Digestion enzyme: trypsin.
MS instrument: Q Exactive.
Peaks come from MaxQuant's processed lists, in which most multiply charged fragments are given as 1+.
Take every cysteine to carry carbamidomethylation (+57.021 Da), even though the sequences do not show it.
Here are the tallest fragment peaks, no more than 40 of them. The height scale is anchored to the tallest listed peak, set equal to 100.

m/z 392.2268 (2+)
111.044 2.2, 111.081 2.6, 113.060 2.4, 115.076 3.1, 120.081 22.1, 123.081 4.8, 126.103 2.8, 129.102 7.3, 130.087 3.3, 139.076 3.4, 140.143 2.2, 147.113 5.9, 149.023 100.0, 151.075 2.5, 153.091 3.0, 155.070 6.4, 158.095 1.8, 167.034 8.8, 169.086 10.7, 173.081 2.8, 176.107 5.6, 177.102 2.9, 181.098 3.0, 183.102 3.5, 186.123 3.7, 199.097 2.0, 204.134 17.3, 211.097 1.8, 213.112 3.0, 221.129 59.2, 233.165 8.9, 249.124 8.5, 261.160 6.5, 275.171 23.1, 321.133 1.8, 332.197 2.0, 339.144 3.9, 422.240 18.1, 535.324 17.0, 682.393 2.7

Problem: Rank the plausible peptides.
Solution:
#1 TFIFAGK [90%]

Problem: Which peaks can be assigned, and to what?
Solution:
a2 221.129
y3 275.171
imm(F) 120.081
y4 422.240
y2 204.134
y5 535.324
int(FI-28) 233.165
b2 249.124
y1-18 129.102
int(FI) 261.160
y1 147.113
y2-18 186.123
y1-17 130.087
y6 682.393
int(IFA) 332.197

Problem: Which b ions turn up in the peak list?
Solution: b2.